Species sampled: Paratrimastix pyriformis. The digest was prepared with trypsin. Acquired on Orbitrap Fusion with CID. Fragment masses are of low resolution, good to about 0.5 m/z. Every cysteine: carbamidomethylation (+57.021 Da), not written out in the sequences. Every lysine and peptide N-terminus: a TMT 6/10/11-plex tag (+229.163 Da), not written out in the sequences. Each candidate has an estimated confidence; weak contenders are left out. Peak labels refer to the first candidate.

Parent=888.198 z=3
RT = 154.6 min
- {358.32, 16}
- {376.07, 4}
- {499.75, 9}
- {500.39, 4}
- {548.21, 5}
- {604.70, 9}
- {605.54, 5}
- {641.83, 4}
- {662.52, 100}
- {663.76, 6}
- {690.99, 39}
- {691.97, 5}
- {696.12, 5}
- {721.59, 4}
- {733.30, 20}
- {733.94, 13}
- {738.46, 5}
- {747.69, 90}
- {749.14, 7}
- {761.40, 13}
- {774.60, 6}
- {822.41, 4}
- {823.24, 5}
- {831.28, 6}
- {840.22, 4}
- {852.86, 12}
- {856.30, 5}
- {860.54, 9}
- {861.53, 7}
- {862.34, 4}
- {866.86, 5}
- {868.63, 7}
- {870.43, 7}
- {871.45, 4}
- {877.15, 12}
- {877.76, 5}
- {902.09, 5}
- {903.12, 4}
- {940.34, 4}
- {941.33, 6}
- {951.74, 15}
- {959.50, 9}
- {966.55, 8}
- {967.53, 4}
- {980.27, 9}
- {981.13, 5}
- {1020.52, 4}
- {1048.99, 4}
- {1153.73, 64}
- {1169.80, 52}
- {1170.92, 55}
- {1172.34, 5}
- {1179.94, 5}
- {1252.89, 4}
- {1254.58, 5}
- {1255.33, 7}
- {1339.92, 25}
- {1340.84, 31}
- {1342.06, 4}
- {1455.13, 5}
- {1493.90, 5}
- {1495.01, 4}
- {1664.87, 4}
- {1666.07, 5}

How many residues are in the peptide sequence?
Length: 21 residues.

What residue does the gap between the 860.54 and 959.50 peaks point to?
Between the peaks lies a gap of 98.96, matching valine (V), for which the residue mass is 99.07.

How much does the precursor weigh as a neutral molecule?
Neutral mass = 3 × (m/z − 1.00728) = 2661.572 Da.

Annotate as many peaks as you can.
761.40: y_7
860.54: y_8 +V
959.50: y_9 +V
1169.80: y_11 +PL
1339.92: y_13 +GI
358.32: b_1 +Q
499.75: b_5²⁺
604.70: b_7²⁺ +PI
662.52: b_8²⁺ +D
690.99: b_9²⁺ +G
1493.90: b_10 +I
747.69: b_10²⁺
852.86: b_12²⁺ +PL
902.09: b_13²⁺ +V
951.74: b_14²⁺ +V
980.27: b_15²⁺ +G
738.46: b_10-H2O²⁺
1495.01: b_10 iso1

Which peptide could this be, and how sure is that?
1. QPGKEPIDGIPLVVGMATLLR: 0.99

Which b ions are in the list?
b1, b5, b7, b8, b9, b10, b12, b13, b14 and b15.

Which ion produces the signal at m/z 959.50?
m/z: 959.50 | Ion: y_9 | Description: the last 9 residues (VVGMATLLR), charge 1+

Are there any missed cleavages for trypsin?
After K4; 1 in total.

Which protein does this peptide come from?
WASH complex subunit 5 (PAPYR_7328, A0ABQ8UDC0), residues 1113 to 1133.